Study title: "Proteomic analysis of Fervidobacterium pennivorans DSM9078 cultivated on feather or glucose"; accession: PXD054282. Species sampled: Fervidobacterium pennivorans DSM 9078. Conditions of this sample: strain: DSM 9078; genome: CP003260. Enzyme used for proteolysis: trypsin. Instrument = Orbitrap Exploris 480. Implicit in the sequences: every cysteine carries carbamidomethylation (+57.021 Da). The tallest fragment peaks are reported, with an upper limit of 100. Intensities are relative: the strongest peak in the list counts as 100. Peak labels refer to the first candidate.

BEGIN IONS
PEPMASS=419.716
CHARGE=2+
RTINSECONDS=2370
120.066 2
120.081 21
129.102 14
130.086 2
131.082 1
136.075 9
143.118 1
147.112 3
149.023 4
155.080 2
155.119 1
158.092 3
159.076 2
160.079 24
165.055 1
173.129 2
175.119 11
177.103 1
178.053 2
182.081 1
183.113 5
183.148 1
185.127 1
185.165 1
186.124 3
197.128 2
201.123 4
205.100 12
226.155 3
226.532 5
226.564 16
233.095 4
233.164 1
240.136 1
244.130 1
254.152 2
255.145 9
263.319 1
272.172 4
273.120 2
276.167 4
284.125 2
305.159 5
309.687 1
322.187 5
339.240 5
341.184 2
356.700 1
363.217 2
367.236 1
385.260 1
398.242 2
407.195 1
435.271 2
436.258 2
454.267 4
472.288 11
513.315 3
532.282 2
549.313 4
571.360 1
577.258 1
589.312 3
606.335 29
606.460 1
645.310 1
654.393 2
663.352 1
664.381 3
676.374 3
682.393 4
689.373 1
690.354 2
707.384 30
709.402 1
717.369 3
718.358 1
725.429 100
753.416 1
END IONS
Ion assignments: F immonium at 120.081, y1-NH3 at 158.092, y1 at 175.119, a2 at 205.100, b2 at 233.095, internal TGN at 273.120, y2-NH3 at 305.159, y2 at 322.187, y3 at 435.271, y4-NH3 at 532.282, y4 at 549.313, y5-NH3 at 589.312, y5 at 606.335, y6-H2O at 689.373, y6-NH3 at 690.354, y6 at 707.384
Ranked matches:
  MTGNIFR, 0.99
Theoretical neutral mass: 837.4167 Da
Explained intensity: 31%
From protein: D-Lysine 5,6-aminomutase alpha subunit (Ferpe_0545, H9UAZ0)
Organism: Fervidobacterium pennivorans
Precursor neutral mass: 837.417 Da